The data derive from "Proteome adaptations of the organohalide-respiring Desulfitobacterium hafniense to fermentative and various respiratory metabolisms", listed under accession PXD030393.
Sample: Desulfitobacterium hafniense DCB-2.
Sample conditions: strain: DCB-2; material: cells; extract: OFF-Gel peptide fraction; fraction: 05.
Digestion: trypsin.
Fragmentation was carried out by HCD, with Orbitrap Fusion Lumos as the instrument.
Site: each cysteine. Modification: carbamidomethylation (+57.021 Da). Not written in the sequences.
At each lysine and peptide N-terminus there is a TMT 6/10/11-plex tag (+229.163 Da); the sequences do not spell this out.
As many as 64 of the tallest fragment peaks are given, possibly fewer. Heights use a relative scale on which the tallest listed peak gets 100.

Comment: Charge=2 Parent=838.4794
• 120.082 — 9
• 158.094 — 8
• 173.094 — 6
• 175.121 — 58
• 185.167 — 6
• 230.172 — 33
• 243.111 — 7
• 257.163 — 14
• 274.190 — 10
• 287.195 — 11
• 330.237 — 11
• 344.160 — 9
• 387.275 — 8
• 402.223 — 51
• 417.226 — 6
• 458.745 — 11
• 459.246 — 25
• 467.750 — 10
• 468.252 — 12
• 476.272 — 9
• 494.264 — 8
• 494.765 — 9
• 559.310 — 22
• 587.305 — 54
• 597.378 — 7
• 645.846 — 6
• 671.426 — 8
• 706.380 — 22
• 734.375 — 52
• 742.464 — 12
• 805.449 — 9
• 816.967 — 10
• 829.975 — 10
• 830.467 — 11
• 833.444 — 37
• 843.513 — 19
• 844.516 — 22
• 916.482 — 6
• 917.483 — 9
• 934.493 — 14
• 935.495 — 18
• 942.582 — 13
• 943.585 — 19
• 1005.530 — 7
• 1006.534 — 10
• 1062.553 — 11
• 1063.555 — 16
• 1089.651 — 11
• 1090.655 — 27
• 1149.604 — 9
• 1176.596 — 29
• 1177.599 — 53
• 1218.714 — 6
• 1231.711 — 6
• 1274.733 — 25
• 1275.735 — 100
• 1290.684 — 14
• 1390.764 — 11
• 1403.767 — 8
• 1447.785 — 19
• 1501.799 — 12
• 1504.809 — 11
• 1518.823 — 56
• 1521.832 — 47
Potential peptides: {"GDGQFVTAGNIIVR": "99%"}
PTMs: only the fixed ones
Share of listed intensity explained: 51%
Backbone bonds with an ion: 13 of 13
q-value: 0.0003
Source protein: Large ribosomal subunit protein bL27 (rpmA, B8FUS1)
Residues: 34-47
Residues the ladder does not order: none
Fragment ions:
  120.082 imm F
  158.094 y1-NH3
  173.094 int. TA
  175.121 y1
  230.172 intact tag
  243.111 int. AGN
  257.163 y2-NH3
  274.190 y2
  287.195 b1
  344.160 int. TAGN
  387.275 y3
  402.223 b2
  459.246 b3
  559.310 a4
  587.305 b4
  597.378 y5-NH3
  671.426 y6
  706.380 a5
  734.375 b5
  742.464 y7
  805.449 a6
  833.444 b6
  843.513 y8
  916.482 b7-H2O
  934.493 b7
  942.582 y9
  1005.530 b8
  1062.553 b9
  1089.651 y10
  1176.596 b10
  1274.733 y12